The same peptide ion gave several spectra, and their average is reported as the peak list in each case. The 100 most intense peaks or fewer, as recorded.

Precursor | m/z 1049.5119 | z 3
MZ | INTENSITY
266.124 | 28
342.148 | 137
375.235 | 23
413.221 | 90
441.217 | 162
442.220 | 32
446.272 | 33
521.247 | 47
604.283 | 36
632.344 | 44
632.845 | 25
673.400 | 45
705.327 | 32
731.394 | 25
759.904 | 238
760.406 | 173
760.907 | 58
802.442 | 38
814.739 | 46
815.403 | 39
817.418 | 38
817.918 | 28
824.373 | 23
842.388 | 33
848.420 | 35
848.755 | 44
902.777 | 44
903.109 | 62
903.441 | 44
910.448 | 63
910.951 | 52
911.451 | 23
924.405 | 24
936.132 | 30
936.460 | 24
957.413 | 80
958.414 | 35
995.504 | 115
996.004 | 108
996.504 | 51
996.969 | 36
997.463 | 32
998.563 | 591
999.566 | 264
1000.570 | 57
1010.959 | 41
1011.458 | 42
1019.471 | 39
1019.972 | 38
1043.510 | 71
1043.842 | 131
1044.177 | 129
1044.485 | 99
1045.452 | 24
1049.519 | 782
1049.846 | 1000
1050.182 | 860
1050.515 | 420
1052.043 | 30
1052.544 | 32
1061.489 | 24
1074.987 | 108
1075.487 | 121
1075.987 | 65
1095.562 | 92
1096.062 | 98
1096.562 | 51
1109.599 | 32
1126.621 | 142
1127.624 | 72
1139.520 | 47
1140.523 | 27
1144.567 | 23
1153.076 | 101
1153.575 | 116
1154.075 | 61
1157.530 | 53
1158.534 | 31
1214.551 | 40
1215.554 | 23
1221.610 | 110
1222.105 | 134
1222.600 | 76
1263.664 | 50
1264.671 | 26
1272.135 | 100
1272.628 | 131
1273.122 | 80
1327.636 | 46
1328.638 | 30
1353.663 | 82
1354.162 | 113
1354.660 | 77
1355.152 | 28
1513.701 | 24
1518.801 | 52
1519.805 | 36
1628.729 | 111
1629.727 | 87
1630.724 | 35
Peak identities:
y3 375.24
y4 446.27
y6 673.40
y7 802.44
y9 998.56
y10 1126.62
y11²⁺ 632.34
y13²⁺ 731.39
y14 1518.80
y14²⁺ 759.90
y15²⁺ 817.42
y17²⁺ 910.45
y19²⁺ 995.50
y20²⁺ 1052.04
y21²⁺ 1095.56
y22²⁺ 1153.08
y23²⁺ 1221.61
y24²⁺ 1272.14
y25²⁺ 1353.66
b3 342.15
b4 441.22
b5 604.28
b6 705.33
b7 842.39
b8 957.41
b10 1157.53
b11 1214.55
b12 1327.64
b14 1513.70
b15 1628.73
b19²⁺ 1010.96
b20²⁺ 1074.99
y10-NH3 1109.60
y22-NH3²⁺ 1144.57
b7-H2O 824.37
b10-H2O 1139.52
a4 413.22
parent-H2O³⁺ 1043.51
parent³⁺ 1049.52
HQ internal 266.12
b4 M+1 442.22
y11²⁺ M+1 632.85
y14²⁺ M+1 760.41
y14²⁺ M+2 760.91
y15²⁺ M+1 817.92
y17²⁺ M+1 910.95
y17²⁺ M+2 911.45
b8 M+1 958.41
y19²⁺ M+1 996.00
y19²⁺ M+2 996.50
y9 M+1 999.57
y9 M+2 1000.57
b19²⁺ M+1 1011.46
parent-H2O³⁺ M+1 1043.84
parent-H2O³⁺ M+2 1044.18
parent³⁺ M+1 1049.85
parent³⁺ M+2 1050.18
parent³⁺ M+3 1050.52
y20²⁺ M+1 1052.54
b20²⁺ M+1 1075.49
b20²⁺ M+2 1075.99
y21²⁺ M+1 1096.06
y21²⁺ M+2 1096.56
y10 M+1 1127.62
b10-H2O M+1 1140.52
y22²⁺ M+1 1153.58
y22²⁺ M+2 1154.08
b10 M+1 1158.53
b11 M+1 1215.55
y23²⁺ M+1 1222.11
y23²⁺ M+2 1222.60
y24²⁺ M+1 1272.63
y24²⁺ M+2 1273.12
b12 M+1 1328.64
y25²⁺ M+1 1354.16
y25²⁺ M+2 1354.66
y25²⁺ M+3 1355.15
y14 M+1 1519.81
b15 M+1 1629.73
b15 M+2 1630.72
Ranking: {"Q[Gln->pyro-Glu]VMVYTHDSIGLGEDGPTHQPVEQVASLR": "very high"}
PTMs: cyclisation to pyroglutamate on Q1
Elemental formula: C136H212N38O46S
Calculated mass: 3145.5139 Da
Protein match: Transketolase 1 (tktA, P27302)
Residues the ladder does not order: Q1-M3, G13-E14, P17-T18, P21-V22, Q24-V25, S27-R29

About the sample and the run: Taxon: Escherichia coli. Which fragmentation method? HCD.